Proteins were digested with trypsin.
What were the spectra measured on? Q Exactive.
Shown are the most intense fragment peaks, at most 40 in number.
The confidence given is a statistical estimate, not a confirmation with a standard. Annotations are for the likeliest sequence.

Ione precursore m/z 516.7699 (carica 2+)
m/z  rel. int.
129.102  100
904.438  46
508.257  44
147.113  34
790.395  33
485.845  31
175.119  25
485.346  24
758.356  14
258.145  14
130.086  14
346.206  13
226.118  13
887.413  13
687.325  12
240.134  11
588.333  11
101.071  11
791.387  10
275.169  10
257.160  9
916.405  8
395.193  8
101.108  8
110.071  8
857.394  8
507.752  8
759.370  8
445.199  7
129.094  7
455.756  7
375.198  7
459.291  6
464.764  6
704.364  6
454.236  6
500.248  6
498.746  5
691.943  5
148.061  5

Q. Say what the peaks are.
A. 147.113 -> y_1 | 275.169 -> y_2 | 346.206 -> y_3 | 459.291 -> y_4 | 588.333 -> y_5 | 790.395 -> y_7 | 904.438 -> y_8 | 445.199 -> b_4 | 687.325 -> b_6 | 758.356 -> b_7 | 129.102 -> y_1-H2O | 130.086 -> y_1-NH3 | 257.160 -> y_2-H2O | 258.145 -> y_2-NH3 | 887.413 -> y_8-NH3 | 226.118 -> b_2-NH3 | 101.108 -> a_1 | 507.752 -> parent-H2O^2 | 508.257 -> parent-NH3^2 | 101.071 -> immonium Q

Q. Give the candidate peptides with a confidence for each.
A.
#1 KNSDELAQK, secure, 99%